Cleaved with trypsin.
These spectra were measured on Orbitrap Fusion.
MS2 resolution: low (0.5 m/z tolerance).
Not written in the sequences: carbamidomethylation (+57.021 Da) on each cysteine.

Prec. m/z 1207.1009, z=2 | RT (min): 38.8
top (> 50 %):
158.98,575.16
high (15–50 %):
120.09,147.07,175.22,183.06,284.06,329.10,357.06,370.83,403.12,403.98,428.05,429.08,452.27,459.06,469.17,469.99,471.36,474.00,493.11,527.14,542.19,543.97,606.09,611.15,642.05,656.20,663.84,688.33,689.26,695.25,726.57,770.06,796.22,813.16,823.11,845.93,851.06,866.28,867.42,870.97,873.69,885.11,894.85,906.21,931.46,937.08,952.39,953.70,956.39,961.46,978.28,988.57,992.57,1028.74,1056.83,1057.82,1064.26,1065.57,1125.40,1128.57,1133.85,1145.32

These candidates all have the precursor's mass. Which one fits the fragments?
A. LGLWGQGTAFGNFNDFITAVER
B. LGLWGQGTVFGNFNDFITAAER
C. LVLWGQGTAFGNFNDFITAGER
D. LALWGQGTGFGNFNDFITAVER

Option: A; peptide: LGLWGQGTAFGNFNDFITAVER.

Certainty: 0.99
Fragment matches: 158.98 Imm-W, 575.16 y(5), 403.12 y(3), 1065.57 y(19)^2, 866.28 b(9)-H2O, 120.09 Imm-F, 474.00 y(4), 688.33 y(6), 527.14 b(5), 695.25 b(7)-NH3, 284.06 b(3), 796.22 b(8)-NH3, 1064.26 y(9), 813.16 b(8)